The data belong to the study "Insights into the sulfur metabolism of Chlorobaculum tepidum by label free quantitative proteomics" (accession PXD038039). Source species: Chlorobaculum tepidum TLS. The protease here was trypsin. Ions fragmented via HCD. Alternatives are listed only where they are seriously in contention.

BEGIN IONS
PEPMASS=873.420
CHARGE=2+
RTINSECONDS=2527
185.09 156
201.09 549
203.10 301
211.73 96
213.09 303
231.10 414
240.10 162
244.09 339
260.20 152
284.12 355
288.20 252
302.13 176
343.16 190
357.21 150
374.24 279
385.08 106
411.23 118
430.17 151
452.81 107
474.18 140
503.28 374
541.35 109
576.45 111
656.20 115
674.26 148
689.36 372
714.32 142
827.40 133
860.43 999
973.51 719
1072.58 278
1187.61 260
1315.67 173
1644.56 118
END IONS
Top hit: AETEQDVLGNWENLK (high, 99%)
PTMs: none
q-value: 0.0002
Protein: Nucleoside triphosphate pyrophosphohydrolase (mazG, Q8KAR9)
Residues: 126-140
Observed mass: 1744.825 Da
Peak assignments:
201.09,b2
203.10,internal ET-CO
213.09,internal ET-H2O
231.10,internal ET
244.09,internal QD
260.20,y2
284.12,b3-H2O
302.13,b3
343.16,internal QDV
357.21,y3-NH3
374.24,y3
430.17,internal NWE
474.18,internal TEQD
503.28,y4
674.26,b6
689.36,y5
860.43,y7
973.51,y8
1072.58,y9
1187.61,y10
1315.67,y11